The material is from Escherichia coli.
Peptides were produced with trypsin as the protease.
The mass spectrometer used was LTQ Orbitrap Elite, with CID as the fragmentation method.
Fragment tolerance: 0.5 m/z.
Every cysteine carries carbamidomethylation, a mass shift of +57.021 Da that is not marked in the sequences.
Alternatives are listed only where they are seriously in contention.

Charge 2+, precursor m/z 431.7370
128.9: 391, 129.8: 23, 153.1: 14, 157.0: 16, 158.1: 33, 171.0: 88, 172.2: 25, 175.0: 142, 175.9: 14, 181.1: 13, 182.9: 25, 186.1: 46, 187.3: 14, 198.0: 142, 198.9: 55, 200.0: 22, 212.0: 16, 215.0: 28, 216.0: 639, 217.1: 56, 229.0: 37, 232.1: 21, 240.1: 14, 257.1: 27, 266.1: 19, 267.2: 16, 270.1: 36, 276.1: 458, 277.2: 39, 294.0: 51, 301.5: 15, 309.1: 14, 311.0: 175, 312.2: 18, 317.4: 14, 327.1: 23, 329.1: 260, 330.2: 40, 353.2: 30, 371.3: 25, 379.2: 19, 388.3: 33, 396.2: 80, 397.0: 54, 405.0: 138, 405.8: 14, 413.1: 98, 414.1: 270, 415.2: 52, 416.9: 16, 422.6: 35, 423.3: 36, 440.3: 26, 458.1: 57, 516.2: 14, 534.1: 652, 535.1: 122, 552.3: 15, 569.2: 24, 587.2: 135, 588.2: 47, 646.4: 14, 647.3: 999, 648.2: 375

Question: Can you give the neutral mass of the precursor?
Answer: Taking the proton mass 1.00728 off the m/z and then multiplying by 2 gives 861.459 Da.

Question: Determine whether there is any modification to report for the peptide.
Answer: The answer is no.

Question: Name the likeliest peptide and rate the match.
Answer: SKIEETR
ID confidence: very strong

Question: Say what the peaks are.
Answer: 175.0 y1, 198.0 b2-H2O, 216.0 b2, 276.1 y2, 311.0 b3-H2O, 329.1 b3, 405.0 y3, 405.8 y3 isotope, 458.1 b4, 534.1 y4, 535.1 y4 isotope, 569.2 b5-H2O, 587.2 b5, 588.2 b5 isotope, 647.3 y5, 648.2 y5 isotope

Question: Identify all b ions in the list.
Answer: b2, b3, b4 and b5.